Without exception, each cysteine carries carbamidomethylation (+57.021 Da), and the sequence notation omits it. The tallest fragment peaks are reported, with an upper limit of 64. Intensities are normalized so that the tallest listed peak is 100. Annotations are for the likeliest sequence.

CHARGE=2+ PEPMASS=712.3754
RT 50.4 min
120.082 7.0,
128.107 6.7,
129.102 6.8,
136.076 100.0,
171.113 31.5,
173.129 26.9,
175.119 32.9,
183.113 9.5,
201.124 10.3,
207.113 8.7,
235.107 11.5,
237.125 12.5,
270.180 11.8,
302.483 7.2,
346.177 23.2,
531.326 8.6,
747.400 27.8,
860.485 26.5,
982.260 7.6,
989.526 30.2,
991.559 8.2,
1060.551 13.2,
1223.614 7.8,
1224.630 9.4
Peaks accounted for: imm Y at 136.076, a2 at 173.129, y1 at 175.119, b2-H2O at 183.113, b2 at 201.124, int. YA-CO at 207.113, int. YA at 235.107, b3-H2O at 346.177, y4 at 531.326, y6 at 747.400, y7 at 860.485, y8 at 989.526, y10 at 1223.614
Best hit: VTYAELTDEVKR (99%)
Molecular formula: C62H102N16O22; Theoretical neutral mass: 1422.7355 Da; Precursor error: +0.6 ppm

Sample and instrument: Sample: Microbacterium sp. LEw-1055. Proteins separated by SDS-PAGE, bands sliced and digested with trypsin; peptides analysed by nanoLC-MS/MS on a Q Exactive HF with a 180-min gradient. The enzyme used for digestion was trypsin. The mass spectrometer used for acquisition was Q Exactive HF.